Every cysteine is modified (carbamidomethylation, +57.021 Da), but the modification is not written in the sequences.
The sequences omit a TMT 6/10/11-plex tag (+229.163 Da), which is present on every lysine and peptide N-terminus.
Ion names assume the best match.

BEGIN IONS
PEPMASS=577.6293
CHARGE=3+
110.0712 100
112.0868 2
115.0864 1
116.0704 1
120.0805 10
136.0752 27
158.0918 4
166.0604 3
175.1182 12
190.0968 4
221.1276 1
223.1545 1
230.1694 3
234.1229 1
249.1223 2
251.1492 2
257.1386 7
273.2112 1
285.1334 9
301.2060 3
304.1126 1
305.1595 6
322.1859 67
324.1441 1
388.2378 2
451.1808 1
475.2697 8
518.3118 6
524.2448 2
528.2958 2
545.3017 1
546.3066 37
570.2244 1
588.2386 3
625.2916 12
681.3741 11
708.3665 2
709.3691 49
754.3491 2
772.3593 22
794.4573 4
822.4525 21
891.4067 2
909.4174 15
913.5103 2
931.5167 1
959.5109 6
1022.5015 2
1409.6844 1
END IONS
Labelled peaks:
* 175.1182 = y1
* 322.1859 = y2
* 524.2448 = y4
* 625.2916 = y5
* 772.3593 = y6
* 909.4174 = y7
* 1022.5015 = y8
* 301.2060 = b1
* 388.2378 = b2
* 475.2697 = b3
* 546.3066 = b4
* 709.3691 = b5
* 822.4525 = b6
* 959.5109 = b7
* 1409.6844 = b11
* 158.0918 = y1-NH3
* 305.1595 = y2-NH3
* 754.3491 = y6-H2O
* 891.4067 = y7-H2O
* 528.2958 = b4-H2O
* 273.2112 = a1
* 518.3118 = a4
* 681.3741 = a5
* 794.4573 = a6
* 931.5167 = a7
* 221.1276 = int(FT-CO)
* 223.1545 = int(IH-CO)
* 249.1223 = int(FT)
* 251.1492 = int(IH)
* 257.1386 = int(HF-CO)
* 285.1334 = int(HF)
* 304.1126 = int(TSD)
* 451.1808 = int(FTSD)
* 110.0712 = immonium H
* 112.0868 = immonium R-NH3
* 120.0805 = immonium F
* 136.0752 = immonium Y
* 230.1694 = tag ion
Putative peptide: ASSAYIHFTSDFR
Certainty: 99%
Chemical formula: C76[13C]4H116N19[15N]O23
Explained intensity: 96%
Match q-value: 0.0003
Source protein: HMG box domain-containing protein (NEMVEDRAFT_v1g185184, A7S3C7)
Precursor neutral mass: 1729.866 Da
Residues the ladder does not order: S10-D11

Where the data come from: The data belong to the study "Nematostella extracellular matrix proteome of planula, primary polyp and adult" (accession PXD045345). Source organism: Nematostella vectensis. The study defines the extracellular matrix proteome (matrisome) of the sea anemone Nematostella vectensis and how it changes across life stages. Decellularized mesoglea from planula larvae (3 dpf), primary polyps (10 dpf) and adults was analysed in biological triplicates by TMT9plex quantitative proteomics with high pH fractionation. Sample details: material: decellularized mesoglea (extracellular matrix). Enzyme: trypsin. Instrument for these spectra: Q Exactive.